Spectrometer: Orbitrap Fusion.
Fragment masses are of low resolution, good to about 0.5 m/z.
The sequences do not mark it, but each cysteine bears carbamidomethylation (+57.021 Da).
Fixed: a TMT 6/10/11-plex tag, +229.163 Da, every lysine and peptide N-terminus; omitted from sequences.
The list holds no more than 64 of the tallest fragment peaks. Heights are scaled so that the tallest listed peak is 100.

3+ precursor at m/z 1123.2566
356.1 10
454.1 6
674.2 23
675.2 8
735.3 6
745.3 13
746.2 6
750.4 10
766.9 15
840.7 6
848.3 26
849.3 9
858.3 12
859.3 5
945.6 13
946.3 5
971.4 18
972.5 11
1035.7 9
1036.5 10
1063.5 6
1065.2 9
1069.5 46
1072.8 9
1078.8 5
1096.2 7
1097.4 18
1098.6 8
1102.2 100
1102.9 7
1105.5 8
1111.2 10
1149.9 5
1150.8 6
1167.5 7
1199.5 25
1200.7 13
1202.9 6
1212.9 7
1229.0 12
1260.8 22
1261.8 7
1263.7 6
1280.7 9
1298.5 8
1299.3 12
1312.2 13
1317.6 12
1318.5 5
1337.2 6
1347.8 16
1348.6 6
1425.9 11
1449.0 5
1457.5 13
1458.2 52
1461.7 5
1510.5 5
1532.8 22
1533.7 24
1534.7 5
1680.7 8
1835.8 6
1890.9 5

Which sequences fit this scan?
GS[Phospho]PALLPSTPTM[Oxidation]PLFPHVLDLLAPLDSSR (99%)

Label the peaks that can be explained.
b2-H3PO4 356.1
b2 454.1
y6 674.2
y6 isotope 675.2
b5 735.3
y7 745.3
y7 isotope 746.2
b6-H3PO4 750.4
y14++ 766.9
b6 848.3
b6 isotope 849.3
y8 858.3
y8 isotope 859.3
y17++ 945.6
y9 971.4
y9 isotope 972.5
b17++ 1035.7
b18-H3PO4++ 1036.5
y19++ 1069.5
a9 1105.5
b20-H3PO4++ 1149.9
y11 or b20++ 1199.5
y23++ 1260.8
b22-H3PO4++ 1263.7
y12-H2O 1280.7
b22++ 1312.2
y24++ 1317.6
b23++ 1347.8
y27++ 1458.2
b26++ 1510.5
y14 1532.8
y14 isotope 1533.7
b15 1835.8

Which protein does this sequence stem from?
Zinc finger CCCH domain-containing protein 7B (ZC3H7B, Q9UGR2), residues 216 to 244.

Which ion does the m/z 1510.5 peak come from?
Peak m/z 1510.5 -> b26++: the first 26 residues (GSPALLPSTPTMPLFPHVLDLLAPLD), charge 2+.